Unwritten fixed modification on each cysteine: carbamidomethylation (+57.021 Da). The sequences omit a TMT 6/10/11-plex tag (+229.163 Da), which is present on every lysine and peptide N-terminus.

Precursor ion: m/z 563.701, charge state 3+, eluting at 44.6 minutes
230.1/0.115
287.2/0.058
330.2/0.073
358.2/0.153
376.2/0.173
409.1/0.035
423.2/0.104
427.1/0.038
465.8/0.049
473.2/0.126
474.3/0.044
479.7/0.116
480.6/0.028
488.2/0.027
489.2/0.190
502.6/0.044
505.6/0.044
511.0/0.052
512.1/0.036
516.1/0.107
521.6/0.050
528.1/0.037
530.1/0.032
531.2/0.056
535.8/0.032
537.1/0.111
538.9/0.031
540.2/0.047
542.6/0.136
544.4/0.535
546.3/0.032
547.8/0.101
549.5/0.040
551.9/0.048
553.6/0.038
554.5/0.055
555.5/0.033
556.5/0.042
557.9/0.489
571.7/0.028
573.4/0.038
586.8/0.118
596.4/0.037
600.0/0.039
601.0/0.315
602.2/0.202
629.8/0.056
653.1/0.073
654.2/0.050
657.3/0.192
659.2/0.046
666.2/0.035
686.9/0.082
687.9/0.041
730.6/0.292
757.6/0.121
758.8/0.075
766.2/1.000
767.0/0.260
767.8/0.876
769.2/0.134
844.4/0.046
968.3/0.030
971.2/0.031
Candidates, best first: {"SNGKIELIK": "firm, 99%"}
Modified residues: only the fixed ones | Calculated mass: 1688.0805 Da | Bonds covered: 8 of 8 | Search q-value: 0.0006 | Protein match: Eukaryotic translation initiation factor 3 subunit B (Eif3b, Q8JZQ9) | Species: Mus musculus | Precursor neutral mass: 1688.081 Da
Marked peaks: 376.2 (y1+), 489.2 (y2+), 844.4 (y5+), 629.8 (y7++), 686.9 (y8++), 488.2 (b3+), 479.7 (b5++), 544.4 (b6++), 601.0 (b7++), 657.3 (b8++), 358.2 (y1-H2O+), 423.2 (b4++ or y5++), 557.9 (prec-H2O+++)

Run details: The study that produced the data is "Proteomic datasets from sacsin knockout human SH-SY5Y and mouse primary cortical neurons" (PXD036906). The biological material was derived from Mus musculus. Proteins were cut into peptides with trypsin. Fragmentation: CID. Fragment masses are of low resolution, good to about 0.5 m/z.